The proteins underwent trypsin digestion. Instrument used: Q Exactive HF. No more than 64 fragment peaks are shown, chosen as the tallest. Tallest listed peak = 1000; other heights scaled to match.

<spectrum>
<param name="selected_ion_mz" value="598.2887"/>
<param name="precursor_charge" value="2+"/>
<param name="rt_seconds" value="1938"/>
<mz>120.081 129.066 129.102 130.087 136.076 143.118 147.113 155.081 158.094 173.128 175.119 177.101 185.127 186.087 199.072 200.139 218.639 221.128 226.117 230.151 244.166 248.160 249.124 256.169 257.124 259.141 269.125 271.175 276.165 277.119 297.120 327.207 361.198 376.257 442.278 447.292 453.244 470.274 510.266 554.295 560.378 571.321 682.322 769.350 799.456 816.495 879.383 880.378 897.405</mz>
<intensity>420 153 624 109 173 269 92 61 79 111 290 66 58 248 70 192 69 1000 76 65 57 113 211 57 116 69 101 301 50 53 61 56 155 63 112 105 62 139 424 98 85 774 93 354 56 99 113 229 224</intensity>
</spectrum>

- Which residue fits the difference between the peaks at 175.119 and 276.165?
  The gap comes to 101.046. The residue that fits is threonine (T), residue mass 101.048.

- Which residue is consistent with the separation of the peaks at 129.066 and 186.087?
  A residue mass of 57.021, that of glycine (G), matches the observed gap of 57.021.

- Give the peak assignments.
  - 175.119: y1
- 276.165: y2
- 510.266: y4
- 682.322: y6
- 769.350: y7
- 897.405: y8
- 129.066: b2
- 186.087: b3
- 259.141: y2-17
- 879.383: y8-18
- 880.378: y8-17
- 158.094: a3
- 120.081: F immonium

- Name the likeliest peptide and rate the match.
  AGGIQSGDSFTR
Match confidence: secure, 99%
Close rivals: none

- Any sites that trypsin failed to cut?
  None were missed.

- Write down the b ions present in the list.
  b2 and b3.

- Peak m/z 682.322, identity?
  The signal at m/z 682.322 corresponds to y6, namely the last 6 residues (GDSFTR), charge 1+.